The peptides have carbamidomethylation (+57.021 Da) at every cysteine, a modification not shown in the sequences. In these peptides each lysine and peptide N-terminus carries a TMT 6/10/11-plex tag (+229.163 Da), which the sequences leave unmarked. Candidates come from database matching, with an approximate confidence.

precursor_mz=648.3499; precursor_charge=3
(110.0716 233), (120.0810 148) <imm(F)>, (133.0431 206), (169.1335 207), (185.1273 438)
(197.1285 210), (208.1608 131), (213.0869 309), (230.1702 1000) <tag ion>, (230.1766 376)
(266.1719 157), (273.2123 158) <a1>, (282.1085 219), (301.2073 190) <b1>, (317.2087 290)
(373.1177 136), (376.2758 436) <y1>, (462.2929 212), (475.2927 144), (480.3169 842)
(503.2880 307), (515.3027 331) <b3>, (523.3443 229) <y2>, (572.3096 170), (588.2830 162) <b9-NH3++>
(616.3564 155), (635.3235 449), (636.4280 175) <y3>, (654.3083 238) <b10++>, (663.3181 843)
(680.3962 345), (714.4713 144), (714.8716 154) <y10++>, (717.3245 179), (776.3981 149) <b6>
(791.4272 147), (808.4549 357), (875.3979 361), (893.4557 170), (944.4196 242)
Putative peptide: AVDSSSMREDLFK, very high
Modified residues: only the fixed ones
Molecular formula: C78[13C]8H141N19[15N]2O27S
Share of listed intensity explained: 30%
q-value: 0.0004
Source protein: Transcription elongation regulator 1 (TCERG1, O14776)
Protein positions: 829-841
Neutral mass: 1942.028 Da
Residues the ladder does not order: V2-D3, M7-D10

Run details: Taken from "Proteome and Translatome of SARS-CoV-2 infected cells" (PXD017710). Derived from Homo sapiens. Human cells were infected with SARS-CoV-2 and their proteome and translatome were profiled at 2, 6, 10 and 24 hours after infection. Samples were multiplexed with TMT labelling, with a bridge channel of control sample, and the pooled multiplex was fractionated by high-pH reversed-phase chromatography. Sample details: run type: fraction series; material: cells; fraction: 4. Proteolysis was carried out with trypsin. Fragmentation by HCD; spectra measured on Q Exactive HF.